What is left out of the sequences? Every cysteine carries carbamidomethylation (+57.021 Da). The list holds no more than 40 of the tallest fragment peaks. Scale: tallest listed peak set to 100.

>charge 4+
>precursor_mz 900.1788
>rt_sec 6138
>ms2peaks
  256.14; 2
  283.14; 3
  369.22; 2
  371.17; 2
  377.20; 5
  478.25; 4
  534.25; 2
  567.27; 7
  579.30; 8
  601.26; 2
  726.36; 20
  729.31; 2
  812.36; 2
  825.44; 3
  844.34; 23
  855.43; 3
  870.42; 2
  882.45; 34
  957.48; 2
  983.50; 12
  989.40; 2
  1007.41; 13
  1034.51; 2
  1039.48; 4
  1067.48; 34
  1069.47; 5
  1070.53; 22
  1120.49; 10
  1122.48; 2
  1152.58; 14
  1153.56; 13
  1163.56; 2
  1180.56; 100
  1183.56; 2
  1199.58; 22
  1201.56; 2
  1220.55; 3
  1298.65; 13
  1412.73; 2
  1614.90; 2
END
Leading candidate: FYTERDPSAIPWSETGADYIVESTGVFTTTEK (0.90)
Modified residues: none | Precursor error: +0.7 ppm | Backbone bonds with an ion: 13 of 31 | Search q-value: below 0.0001 | From protein: Glyceraldehyde-3-phosphate dehydrogenase (GPD, Q8WZN0) | Residues: 75-106 | Measured neutral mass: 3596.686 Da | Residues whose order the peaks leave open: F1-D6, P7-A9, P11-I20, T30-K32
Fragment annotation: 377.20 y(3), 478.25 y(4), 579.30 y(5), 726.36 y(6), 825.44 y(7), 882.45 y(8), 983.50 y(9), 1070.53 y(10), 1199.58 y(11), 1298.65 y(12), 812.36 b(6), 1067.48 b(9), 534.25 b(9)^2+, 1180.56 b(10), 283.14 a(2), 1039.48 a(9), 371.17 int PWS, 601.26 int PWSET

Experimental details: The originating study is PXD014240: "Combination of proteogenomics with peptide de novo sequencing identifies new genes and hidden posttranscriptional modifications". organism=Sordaria macrospora. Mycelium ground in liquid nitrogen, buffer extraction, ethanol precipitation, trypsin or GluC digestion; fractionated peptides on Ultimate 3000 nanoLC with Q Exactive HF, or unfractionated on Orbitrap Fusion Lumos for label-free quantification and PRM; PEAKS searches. Experimental condition: strain: R19027 (wild type); genotype: wild type; genome: PRJNA391581; material: mycelium; time: 7 days; medium: BMM liquid medium; method: trypsin digestion, pH 8. Protein digestion was performed with trypsin.